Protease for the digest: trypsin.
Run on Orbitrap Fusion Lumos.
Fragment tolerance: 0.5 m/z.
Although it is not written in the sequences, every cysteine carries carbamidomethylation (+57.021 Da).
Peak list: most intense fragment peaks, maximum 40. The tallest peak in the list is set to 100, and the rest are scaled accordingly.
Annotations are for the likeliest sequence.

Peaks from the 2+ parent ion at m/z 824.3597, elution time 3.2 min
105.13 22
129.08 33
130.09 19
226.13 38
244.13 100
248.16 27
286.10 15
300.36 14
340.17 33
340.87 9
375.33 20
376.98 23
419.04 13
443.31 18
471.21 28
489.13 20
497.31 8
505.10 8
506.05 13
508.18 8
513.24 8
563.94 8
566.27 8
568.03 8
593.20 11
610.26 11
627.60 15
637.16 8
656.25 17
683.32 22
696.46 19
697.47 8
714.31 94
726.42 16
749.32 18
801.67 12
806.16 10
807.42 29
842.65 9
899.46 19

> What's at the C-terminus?
Lysine, symbol K.

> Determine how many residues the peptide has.
It contains 14 residues.

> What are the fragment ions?
y2 at 244.13, y3 at 375.33, y4 at 489.13, y6 at 714.31, y7 at 842.65, y8 at 899.46, b2 at 248.16, b3 at 376.98, b4 at 506.05, b6 at 749.32, b7 at 806.16, b11++ at 637.16, y1-H2O at 129.08, y2-H2O at 226.13, y4-H2O at 471.21, y6-H2O at 696.46, y6-H2O isotope at 697.47

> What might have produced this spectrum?
SCEENEGKPQNMPK
How sure: near certain
Close rivals: -

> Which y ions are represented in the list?
y2, y3, y4, y6, y7 and y8.

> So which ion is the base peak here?
The peak at m/z 244.13 is assigned to y2, which represents the last 2 residues (PK), charge 1+.

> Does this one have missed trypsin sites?
None present.

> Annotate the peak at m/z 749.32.
m/z 749.32 is labelled b6, which refers to the first 6 residues (SCEENE), charge 1+.